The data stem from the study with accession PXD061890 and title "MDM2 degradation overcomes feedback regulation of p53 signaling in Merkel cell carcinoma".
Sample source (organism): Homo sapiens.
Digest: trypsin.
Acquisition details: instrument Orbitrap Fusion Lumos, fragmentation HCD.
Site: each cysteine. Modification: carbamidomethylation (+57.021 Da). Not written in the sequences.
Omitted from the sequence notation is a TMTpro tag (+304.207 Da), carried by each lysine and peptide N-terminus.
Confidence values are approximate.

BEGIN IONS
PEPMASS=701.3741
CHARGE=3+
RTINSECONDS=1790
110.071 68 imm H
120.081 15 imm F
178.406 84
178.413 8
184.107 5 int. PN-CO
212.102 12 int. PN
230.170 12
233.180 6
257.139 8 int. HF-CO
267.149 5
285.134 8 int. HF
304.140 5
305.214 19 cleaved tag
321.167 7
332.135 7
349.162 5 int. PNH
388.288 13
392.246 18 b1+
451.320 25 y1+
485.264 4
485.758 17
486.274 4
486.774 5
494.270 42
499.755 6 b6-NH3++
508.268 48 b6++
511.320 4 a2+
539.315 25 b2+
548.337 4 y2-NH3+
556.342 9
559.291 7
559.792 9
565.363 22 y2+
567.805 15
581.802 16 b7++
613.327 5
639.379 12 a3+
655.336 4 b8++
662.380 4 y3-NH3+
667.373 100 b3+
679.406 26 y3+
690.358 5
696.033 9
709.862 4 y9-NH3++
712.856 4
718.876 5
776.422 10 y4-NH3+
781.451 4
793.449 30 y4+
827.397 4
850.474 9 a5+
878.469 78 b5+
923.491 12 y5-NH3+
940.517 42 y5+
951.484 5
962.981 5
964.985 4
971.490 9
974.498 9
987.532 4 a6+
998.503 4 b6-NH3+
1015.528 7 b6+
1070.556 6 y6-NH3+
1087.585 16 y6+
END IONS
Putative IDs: {"SFQPNHFFNNNK": 0.99}
PTMs: only the fixed ones
Theoretical neutral mass: 2101.0991 Da
Explained intensity: 67%
Bond coverage: 10 of 11
Species: Homo sapiens
Neutral mass: 2101.100 Da
Termini: one end was not made by the enzyme